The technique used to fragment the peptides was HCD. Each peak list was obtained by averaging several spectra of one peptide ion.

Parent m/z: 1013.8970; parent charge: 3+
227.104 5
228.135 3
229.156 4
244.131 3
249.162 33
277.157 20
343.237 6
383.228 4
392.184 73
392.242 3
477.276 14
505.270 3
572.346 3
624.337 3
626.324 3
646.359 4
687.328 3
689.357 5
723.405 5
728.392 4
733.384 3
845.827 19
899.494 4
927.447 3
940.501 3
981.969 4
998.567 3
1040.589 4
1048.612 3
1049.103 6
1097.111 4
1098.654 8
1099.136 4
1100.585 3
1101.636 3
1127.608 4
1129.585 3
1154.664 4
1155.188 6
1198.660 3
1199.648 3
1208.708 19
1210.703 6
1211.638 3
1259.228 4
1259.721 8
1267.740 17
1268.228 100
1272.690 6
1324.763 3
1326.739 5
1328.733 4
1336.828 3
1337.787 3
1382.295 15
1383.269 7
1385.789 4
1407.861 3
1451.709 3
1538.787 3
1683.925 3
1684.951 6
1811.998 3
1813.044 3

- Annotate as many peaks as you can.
  343.24: y3 +PVK; 572.35: y5 +TQ; 1040.59: y9; 1208.71: y11 +PA; 1336.83: y12 +K; 1407.86: y13 +A; 1683.93: y15 +FE; 1812.00: y16 +K; 1049.10: y19^2+ +AN(deam)V; 1098.65: y20^2+ +V; 1155.19: y21^2+ +L; 1268.23: y23^2+ +PE; 1324.76: y24^2+ +I; 1382.30: y25^2+ +D; 277.16: b2 +YI; 392.18: b3 +D; 505.27: b4 +I; 1129.59: b10; 229.16: y2-NH3; 1210.70: y22-H2O^2+; 1259.23: y23-H2O^2+; 1259.72: y23-NH3^2+; 1211.64: b11-NH3; 249.16: a2; 477.28: a4; 227.10: internal-PE; 1684.95: y15 iso1

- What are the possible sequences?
  YIDIPELVAN(deam)VKFEAKPANQLLTQPVK
Conf.: 0.99
Could also be: none